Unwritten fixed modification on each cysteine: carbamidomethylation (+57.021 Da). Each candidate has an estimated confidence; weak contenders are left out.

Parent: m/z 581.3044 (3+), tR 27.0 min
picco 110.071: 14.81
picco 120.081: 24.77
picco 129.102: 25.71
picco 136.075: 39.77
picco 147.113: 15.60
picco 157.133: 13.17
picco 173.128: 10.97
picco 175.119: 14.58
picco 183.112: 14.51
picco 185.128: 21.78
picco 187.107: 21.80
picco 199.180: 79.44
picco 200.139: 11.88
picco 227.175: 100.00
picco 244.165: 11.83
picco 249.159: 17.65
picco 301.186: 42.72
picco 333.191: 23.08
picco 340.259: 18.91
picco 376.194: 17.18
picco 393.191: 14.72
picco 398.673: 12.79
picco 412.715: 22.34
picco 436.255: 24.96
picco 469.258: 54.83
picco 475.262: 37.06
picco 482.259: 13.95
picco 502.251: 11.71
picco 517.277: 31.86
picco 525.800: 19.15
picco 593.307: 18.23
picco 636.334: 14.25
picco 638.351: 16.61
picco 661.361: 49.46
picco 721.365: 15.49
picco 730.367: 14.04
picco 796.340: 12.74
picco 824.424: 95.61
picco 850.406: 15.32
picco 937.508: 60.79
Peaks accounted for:
* 120.081 = F immonium
* 129.102 = y1-H2O
* 147.113 = y1
* 187.107 = y2-NH3
* 301.186 = y3
* 636.334 = y6
* 638.351 = b6
* 721.365 = b14++
Hits: {"KPDPLSPATAQSFTPGK": "50%", "anything else": "50%"}
Observed mass: 1740.891 Da

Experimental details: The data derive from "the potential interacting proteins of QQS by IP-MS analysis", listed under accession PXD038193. Biological source: Arabidopsis thaliana. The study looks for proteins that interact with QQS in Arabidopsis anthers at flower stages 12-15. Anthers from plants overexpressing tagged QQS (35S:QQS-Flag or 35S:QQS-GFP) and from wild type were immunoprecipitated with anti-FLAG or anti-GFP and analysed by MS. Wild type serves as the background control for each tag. Sample details: material: anthers; time: flower stage 12-15; genotype: wild type; extract: anti-FLAG immunoprecipitation. The sample was digested using trypsin. The mass spectrometer used was LTQ, with HCD as the fragmentation method.